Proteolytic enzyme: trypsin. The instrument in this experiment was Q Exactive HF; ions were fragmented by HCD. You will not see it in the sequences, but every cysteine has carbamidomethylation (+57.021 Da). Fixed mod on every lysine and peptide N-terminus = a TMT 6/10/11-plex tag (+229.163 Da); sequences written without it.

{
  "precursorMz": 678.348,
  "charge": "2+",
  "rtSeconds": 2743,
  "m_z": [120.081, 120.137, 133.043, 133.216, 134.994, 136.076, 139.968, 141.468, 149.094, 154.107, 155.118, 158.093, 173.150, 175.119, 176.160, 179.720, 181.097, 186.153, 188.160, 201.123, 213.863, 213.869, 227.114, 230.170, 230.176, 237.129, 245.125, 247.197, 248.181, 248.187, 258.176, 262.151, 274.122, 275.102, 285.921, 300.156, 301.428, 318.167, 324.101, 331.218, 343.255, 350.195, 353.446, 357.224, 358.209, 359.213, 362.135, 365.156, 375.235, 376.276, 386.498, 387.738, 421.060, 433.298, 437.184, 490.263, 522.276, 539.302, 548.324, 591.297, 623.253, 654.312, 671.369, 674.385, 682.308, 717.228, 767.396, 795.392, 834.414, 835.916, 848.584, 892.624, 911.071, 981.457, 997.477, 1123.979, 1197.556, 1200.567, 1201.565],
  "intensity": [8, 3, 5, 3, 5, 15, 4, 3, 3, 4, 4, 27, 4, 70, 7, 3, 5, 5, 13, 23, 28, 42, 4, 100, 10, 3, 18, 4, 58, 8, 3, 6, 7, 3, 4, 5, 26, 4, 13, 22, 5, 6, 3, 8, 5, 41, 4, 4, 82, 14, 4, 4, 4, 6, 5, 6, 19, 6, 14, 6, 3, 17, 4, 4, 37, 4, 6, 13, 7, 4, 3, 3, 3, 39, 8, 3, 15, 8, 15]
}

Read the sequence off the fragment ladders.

From precursor m/z 678.348 and charge 2+, the neutral mass comes to 1354.681 Da.

Here is the y series, read from the C-terminus and starting from water plus a proton (19.018):
y1 175.119: +156.101 = R
y2 262.151: +87.032 = S
y3 375.235: +113.084 = L/I
y4 490.263: +115.028 = D
y6 674.385: +184.122 = maybe A + L/I; order not shown
y7 834.414: +160.029 = C(+57.02)
y8 997.477: +163.063 = Y
Subtracting the last y ion from MH+: 358.21 = E with the terminal +229.16

b-ion series, N-terminus onward, starting at 1.007 (a proton):
b1 359.213: +358.206 = E with the terminal +229.16
b2 522.276: +163.063 = Y
b3 682.308: +160.032 = C(+57.02)
b4 795.392: +113.084 = L/I
b? 981.457: +186.065 = maybe W, or A + D, or E + G; order not shown
How far from the last b ion to MH+ minus water? 356.22 = a stretch of undetermined residues

Given the precursor mass, the b ion at 795.392 and the y ion at 490.263 break bonds that are 71.04 apart: A

For the matched peptide, EYCIADLSR, the calculated mass is 1354.675 Da. The steps do not tell L from I, so the letters chosen there are not shown by the ladders.

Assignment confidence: 99%
Peaks accounted for: 175.119: y1 | 262.151: y2 | 375.235: y3 | 490.263: y4 | 674.385: y6 | 834.414: y7 | 997.477: y8 | 359.213: b1 | 522.276: b2 | 682.308: b3 | 795.392: b4 | 981.457: b6 | 158.093: y1-NH3 | 245.125: y2-NH3 | 357.224: y3-H2O | 358.209: y3-NH3 | 331.218: a1 | 654.312: a3 | 767.396: a4 | 201.123: int(LS) | 274.122: int(CI) | 300.156: int(IAD) | 324.101: int(YC) | 437.184: int(YCI) | 133.043: imm(C(cam)) | 136.076: imm(Y) | 230.170: intact tag